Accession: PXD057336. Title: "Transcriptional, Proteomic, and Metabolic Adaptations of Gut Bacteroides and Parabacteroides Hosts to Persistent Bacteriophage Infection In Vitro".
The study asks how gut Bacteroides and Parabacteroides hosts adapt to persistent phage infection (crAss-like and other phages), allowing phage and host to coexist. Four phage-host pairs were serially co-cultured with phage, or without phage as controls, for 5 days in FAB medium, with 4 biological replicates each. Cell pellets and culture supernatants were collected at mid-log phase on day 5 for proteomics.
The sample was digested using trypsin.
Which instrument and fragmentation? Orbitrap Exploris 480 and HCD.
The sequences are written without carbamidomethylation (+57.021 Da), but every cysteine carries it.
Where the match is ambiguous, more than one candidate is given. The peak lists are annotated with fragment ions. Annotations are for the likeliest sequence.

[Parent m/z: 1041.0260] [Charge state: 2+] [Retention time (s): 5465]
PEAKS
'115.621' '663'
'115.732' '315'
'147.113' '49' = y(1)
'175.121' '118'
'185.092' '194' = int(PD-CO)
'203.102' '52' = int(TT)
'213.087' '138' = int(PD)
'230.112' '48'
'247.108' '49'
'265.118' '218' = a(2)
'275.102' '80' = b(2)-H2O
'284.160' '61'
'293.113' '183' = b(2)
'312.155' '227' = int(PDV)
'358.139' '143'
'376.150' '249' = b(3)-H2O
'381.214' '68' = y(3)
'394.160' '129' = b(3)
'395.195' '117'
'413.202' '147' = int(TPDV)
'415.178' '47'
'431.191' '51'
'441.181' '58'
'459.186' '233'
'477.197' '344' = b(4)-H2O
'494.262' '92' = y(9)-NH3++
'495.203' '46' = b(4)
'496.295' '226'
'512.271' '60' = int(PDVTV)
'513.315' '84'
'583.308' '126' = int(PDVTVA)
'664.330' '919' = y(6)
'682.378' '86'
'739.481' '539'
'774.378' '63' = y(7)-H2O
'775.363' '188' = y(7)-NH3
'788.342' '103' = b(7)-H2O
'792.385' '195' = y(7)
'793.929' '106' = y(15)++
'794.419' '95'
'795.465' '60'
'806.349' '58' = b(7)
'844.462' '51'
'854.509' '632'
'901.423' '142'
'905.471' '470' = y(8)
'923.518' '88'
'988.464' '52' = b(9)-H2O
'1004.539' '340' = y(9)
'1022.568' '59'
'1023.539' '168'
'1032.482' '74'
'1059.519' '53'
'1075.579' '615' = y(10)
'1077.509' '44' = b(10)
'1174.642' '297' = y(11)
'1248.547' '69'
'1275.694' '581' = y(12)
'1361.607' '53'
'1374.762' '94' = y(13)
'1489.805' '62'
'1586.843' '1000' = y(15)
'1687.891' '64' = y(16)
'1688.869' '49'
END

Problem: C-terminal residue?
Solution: Lysine (K)

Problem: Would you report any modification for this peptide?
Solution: No modifications to list.

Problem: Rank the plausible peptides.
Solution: EYTTPDVTVAVLQPADYAK
Assignment confidence: near certain, 99%

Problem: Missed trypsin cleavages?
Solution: Zero missed sites.

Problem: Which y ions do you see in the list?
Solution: y1, y3, y6, y7, y8, y9, y10, y11, y12, y13, y15 and y16.

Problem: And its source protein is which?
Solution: DUF5017 domain-containing protein (DWZ32_12155, A0AB37MBX6, Bacteroides intestinalis), residues 561 to 579 (other genes whose proteins hold it: 2).